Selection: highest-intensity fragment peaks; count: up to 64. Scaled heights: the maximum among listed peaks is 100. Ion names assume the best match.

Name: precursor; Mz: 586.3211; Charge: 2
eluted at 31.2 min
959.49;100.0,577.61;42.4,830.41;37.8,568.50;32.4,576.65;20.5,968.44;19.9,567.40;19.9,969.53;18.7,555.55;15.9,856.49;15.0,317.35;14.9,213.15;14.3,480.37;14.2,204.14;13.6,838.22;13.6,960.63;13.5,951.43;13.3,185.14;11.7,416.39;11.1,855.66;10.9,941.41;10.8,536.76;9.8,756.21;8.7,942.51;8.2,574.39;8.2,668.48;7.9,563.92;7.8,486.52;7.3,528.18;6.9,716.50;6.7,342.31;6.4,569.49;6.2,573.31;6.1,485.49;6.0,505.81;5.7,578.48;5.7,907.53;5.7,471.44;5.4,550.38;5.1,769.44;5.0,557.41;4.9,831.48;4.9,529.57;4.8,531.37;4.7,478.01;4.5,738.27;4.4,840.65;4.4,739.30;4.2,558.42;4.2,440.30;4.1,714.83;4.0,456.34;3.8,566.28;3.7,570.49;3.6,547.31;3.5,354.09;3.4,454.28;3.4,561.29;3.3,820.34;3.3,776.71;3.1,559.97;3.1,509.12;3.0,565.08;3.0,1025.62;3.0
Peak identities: y2 +GK (204.14); y3 +L (317.35); y4 +V (416.39); y5 +D (531.37); y7 +QG (716.50); y8 +N (830.41); y9 +E (959.49); y9++ (480.37); y10++ +I (536.76); b2 +VI (213.15); b3 +E (342.31); b4 +N (456.34); b7 +QGD (756.21); b8 +V (855.66); b9 +L (968.44); b10 +G (1025.62); y9-H2O (941.41); b5-H2O (566.28); b5-NH3 (567.40); b7-H2O (738.27); b9-NH3 (951.43); a2 (185.14); precursor-H2O++ (577.61); y8 M+1 (831.48); y9-H2O M+1 (942.51); y9 M+1 (960.63)
Top candidate: VIENQGDVLGK
ID confidence: confident
Molecular formula: C50H86N14O18; Calculated monoisotopic mass: 1170.6245 Da; Share of listed intensity explained: 60%; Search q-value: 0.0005; Neutral mass: 1170.628 Da

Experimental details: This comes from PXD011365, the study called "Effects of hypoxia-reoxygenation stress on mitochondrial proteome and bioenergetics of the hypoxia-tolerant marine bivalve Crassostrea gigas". Taxonomy: Magallana gigas. Experimental condition: material: gill mitochondria. Protein digestion was performed with trypsin. Fragmentation | CID. MS2 resolution: low (0.5 m/z tolerance).